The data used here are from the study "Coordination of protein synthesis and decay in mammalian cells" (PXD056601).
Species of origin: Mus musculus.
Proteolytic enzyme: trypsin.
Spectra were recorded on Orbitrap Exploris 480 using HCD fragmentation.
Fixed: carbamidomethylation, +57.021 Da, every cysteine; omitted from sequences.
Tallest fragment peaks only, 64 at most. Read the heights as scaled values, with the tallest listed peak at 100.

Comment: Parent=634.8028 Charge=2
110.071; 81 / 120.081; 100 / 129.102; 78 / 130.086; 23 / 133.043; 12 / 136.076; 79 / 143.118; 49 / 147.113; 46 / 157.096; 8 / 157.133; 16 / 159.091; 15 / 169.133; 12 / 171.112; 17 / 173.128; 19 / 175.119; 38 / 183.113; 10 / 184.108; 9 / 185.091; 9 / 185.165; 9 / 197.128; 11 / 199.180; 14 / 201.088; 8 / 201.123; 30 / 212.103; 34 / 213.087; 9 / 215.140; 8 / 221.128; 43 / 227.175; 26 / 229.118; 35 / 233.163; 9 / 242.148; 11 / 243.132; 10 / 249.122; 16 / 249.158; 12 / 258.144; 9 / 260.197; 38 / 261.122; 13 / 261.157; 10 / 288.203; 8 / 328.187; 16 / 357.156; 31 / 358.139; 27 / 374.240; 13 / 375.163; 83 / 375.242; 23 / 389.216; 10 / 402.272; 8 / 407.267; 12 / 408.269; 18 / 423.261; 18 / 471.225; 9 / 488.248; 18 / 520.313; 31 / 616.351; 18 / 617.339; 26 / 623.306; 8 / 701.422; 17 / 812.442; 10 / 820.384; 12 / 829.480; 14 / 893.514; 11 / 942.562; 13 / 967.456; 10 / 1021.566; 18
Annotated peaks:
- Imm-F, 120.081
- y1-H2O, 129.102
- y1-NH3, 130.086
- a2, 143.118
- y1, 147.113
- b2, 171.112
- y2-NH3, 201.123
- y8, 820.384
- y9, 967.456
Match: GLMFDDVMAAAK
Estimated confidence: 0.90
Runners-up: none in contention
Calculated mass: 1267.5941 Da
Explained intensity: 25%
Backbone bonds with an ion: 4 of 11
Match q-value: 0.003
Protein match: T-complex protein 11-like protein 2 (Tcp11l2, Q8K1H7)
Protein's organism: Mus musculus
Precursor neutral mass: 1267.591 Da
Likely co-fragmented peptide: IDVLQAEVAALK, charge 2, m/z 635.37; its peaks: b2 229.118, y2 260.197, b3 328.187, y4 402.272, y7 701.422, y8 829.480, y9 942.562